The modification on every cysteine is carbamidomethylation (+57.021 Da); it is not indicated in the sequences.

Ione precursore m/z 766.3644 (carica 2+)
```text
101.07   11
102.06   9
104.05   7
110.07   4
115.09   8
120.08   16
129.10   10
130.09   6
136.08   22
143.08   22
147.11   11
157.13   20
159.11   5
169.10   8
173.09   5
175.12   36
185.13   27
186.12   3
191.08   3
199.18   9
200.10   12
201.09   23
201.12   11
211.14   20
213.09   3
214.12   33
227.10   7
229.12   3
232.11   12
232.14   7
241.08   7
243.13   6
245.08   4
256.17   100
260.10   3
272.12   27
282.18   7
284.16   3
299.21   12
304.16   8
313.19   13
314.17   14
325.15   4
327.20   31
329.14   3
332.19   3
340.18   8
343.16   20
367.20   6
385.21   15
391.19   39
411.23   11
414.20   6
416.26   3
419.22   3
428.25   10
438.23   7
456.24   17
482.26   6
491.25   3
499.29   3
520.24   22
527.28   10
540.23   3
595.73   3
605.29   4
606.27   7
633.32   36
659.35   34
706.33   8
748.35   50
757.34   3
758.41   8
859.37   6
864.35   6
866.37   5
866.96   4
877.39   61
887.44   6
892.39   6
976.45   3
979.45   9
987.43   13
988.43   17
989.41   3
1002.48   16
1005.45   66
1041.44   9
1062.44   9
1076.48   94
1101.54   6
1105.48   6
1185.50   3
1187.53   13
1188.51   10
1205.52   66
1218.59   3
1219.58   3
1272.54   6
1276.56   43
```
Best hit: AALAEAQEDLESER 99%
PTMs: none
Chemical formula: C62H102N18O27
Precursor error: -1.3 ppm
Cleavages seen: 12 of 13
Species: Homo sapiens
Precursor neutral mass: 1530.714 Da
Stretches of unproven order: none
Peak assignments: immonium Q 101.07, immonium E 102.06, a2 115.09, b2 143.08, int(AL-CO) 157.13, int(AE-CO) 173.09, y1 175.12, int(AL) 185.13, int(AQ) 200.10, int(AE) 201.09, int(DL-CO) 201.12, int(DL) 229.12, int(LE) 243.13, int(ED) 245.08, b3 256.17, int(AEA) 272.12, a4 299.21, y2 304.16, int(LAE) 314.17, b4 327.20, int(EAQ) 329.14, int(ALAE) 385.21, y3 391.19, a5 428.25, b5-H2O 438.23, b5 456.24, a6 499.29, y4 520.24, b6 527.28, y5 633.32, y6 748.35, y7-H2O 859.37, y7 877.39, y8-H2O 987.43, y8-NH3 988.43, y8 1005.45, y9 1076.48, y10-NH3 1188.51, y10 1205.52, y11 1276.56

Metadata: Sample source (organism): Homo sapiens. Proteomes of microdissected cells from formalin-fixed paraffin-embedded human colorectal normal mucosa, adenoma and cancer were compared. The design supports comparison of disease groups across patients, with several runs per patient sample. Conditions of this sample: material: colorectal tissue, microdissected cells (FFPE); clinical group: adenoma. Precursors were fragmented using HCD.